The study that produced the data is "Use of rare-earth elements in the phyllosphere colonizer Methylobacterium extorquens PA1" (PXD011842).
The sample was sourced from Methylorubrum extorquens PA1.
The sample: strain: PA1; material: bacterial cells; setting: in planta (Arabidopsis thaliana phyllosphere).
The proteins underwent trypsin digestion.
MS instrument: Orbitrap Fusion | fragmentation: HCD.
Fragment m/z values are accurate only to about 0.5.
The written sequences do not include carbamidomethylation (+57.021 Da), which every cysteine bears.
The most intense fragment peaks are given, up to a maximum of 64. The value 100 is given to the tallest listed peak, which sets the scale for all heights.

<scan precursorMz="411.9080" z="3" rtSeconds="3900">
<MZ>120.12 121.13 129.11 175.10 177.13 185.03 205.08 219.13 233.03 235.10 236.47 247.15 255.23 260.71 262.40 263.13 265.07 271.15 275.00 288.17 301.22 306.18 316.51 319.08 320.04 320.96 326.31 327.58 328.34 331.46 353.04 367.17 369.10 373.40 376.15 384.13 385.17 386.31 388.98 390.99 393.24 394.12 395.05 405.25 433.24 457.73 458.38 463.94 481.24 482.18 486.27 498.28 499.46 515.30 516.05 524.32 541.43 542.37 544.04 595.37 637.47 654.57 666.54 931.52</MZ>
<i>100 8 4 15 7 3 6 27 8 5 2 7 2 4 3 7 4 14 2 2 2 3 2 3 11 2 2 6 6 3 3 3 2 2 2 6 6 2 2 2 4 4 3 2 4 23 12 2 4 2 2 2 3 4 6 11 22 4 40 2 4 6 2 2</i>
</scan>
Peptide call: FGDFIIPIRR (near certain)
PTMs: none | Formula: C59H92N16O13 | Monoisotopic mass: 1232.7030 Da | Mass error: -0.7 ppm | Share of listed intensity explained: 61% | Bond coverage: 6 of 9
Labelled peaks:
y1: 175.10
y4: 541.43
y4 2+: 271.15
y5: 654.57
y5 3+: 219.13
y7 2+: 457.73
y8 2+: 515.30
y9 2+: 544.04
b2: 205.08
b3: 320.04
y4-NH3: 524.32
a2: 177.13
imm(F): 120.12
y4 13C: 542.37